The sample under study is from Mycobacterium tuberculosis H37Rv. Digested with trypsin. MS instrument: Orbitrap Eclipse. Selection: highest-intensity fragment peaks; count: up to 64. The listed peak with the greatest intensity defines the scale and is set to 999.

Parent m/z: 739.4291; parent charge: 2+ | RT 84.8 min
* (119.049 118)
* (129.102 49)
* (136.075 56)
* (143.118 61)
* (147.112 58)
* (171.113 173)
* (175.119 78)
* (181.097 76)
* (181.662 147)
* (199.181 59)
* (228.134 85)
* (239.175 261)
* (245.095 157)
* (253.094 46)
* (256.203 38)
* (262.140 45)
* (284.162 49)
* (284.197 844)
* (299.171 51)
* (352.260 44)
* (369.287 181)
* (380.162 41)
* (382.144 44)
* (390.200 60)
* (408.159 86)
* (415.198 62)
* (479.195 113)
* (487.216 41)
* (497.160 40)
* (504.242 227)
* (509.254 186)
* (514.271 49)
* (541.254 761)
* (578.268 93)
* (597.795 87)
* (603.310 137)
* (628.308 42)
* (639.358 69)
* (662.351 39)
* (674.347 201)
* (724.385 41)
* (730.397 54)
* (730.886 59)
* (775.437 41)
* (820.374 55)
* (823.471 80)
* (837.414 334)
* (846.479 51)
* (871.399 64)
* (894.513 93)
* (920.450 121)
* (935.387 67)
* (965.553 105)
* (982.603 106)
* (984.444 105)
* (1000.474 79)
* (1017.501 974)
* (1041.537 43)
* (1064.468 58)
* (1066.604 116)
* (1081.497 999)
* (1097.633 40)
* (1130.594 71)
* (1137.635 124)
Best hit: GIGLATAAALHNLGAK (fairly high)
Mods: none
Chemical formula: C65H112N20O19
Error: +1.6 ppm
Bond coverage: 9 of 15
Protein's organism: Mycobacterium tuberculosis
Neutral mass: 1476.844 Da
Order not fixed by the main ion series: G1-I2, A9-L10, H11-A15
Fragment ions: y1-H2O (129.102), a2 (143.118), y1 (147.112), b2 (171.113), b3 (228.134), y6 (639.358), y8 (823.471), y9 (894.513), y10 (965.553), y11 (1066.604), y12 (1137.635)
Likely also present: LGLLPM[Oxidation]YAVNQDK/2 at m/z 739.39, with y2 (262.140), b3 (284.197), y3 (390.200), y4 (504.242), y5 (603.310), y6 (674.347), y7 (837.414), y8 (984.444), y9 (1081.497)